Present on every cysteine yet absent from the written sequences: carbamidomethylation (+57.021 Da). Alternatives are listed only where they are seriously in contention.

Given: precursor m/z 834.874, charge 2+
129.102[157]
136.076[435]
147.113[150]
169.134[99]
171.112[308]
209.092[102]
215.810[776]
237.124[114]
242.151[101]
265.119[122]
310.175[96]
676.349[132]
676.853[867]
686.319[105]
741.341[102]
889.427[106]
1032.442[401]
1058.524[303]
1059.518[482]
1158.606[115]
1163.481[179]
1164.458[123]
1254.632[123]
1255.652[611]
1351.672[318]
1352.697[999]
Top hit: IGATYMTMNNDFYK
Confidence: confident
Competing matches: nothing close
Calculated monoisotopic mass: 1667.7324 Da; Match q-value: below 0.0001; Source protein: Sugar ABC transporter substrate-binding protein (IGS65_008810, A0AAX1K1Y3)
Matched peaks:
129.102  y1-H2O
136.076  imm Y
147.113  y1
171.112  b2
242.151  b3
310.175  y2
686.319  y5
1032.442  y8
1163.481  y9

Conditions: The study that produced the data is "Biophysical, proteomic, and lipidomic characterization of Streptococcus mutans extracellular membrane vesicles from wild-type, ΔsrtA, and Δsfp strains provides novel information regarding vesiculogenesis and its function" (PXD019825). The sample was sourced from Streptococcus mutans serotype C. Recorded for this sample: material: cytoplasmic membrane; medium: Terleckyj defined medium; genotype: sfp deletion. For digestion, trypsin was used. MS/MS acquired on Q Exactive HF.